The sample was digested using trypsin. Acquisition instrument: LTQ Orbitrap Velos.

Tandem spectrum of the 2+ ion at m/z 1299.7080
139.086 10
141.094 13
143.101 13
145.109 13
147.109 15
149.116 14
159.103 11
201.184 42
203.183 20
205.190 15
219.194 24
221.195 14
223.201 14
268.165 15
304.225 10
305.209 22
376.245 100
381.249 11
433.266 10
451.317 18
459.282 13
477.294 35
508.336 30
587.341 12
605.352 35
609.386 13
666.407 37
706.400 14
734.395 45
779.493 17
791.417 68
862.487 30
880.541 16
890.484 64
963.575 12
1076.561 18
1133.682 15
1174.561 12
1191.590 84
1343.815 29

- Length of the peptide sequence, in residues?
  It has 19 residues.

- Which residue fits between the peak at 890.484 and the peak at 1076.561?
  Gap: 186.077 | Match: tryptophan (W) | Residue mass: 186.079

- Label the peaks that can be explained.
  451.317 y1; 508.336 y2; 609.386 y3; 666.407 y4; 779.493 y5; 880.541 y6; 376.245 b1; 477.294 b2; 605.352 b3; 734.395 b4; 791.417 b5; 890.484 b6; 1076.561 b7; 1191.590 b8; 963.575 y7-CH4SO; 1133.682 y9-CH4SO; 1343.815 y11-CH4SO; 459.282 b2-H2O; 587.341 b3-H2O; 1174.561 b8-NH3; 706.400 a4; 862.487 a6; 268.165 PLG internal; 381.249 PLGL internal; 305.209 intact tag

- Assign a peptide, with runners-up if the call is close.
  {"[iTRAQ8plex]-ATQEGVWDPLGLM[Oxidation]TLGTGK[iTRAQ8plex]": "99%"}